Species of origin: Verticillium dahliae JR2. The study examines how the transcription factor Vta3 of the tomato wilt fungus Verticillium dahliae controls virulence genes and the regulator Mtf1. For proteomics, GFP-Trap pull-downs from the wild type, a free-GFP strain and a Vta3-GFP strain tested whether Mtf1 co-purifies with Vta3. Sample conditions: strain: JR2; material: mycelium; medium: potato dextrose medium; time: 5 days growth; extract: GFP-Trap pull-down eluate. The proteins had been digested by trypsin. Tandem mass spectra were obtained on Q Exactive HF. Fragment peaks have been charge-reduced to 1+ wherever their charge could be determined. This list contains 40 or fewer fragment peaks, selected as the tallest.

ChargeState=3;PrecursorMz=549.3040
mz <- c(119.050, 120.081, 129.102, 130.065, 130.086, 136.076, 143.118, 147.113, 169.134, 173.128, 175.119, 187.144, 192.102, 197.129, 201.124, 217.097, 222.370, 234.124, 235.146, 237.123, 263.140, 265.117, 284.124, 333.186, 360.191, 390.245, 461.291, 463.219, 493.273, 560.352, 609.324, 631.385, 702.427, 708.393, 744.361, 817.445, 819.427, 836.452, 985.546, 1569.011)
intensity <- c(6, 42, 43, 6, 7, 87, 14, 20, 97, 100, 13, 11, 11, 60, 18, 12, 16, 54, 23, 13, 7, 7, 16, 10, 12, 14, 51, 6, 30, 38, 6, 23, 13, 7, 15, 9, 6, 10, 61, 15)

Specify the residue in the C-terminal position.
It is lysine (K).

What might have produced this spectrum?
SLPVYTPADAAVASRK
Confidence: 0.99

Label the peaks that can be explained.
129.102	y1-H2O
130.086	y1-NH3
136.076	imm Y
147.113	y1
169.134	internal PV-CO
173.128	a2
197.129	internal PV
201.124	b2
235.146	internal VY-CO
237.123	internal YT-CO
263.140	internal VY
265.117	internal YT
284.124	internal PAD
360.191	internal PVY
390.245	y3
461.291	y4
493.273	y10++
560.352	y5
631.385	y6
702.427	y7
817.445	y8
985.546	y10

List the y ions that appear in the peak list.
y1, y3, y4, y5, y6, y7, y8 and y10.

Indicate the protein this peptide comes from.
Transketolase (BJF96_g2608, A0A2J8FS45), residues 345 to 360.

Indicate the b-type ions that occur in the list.
b2.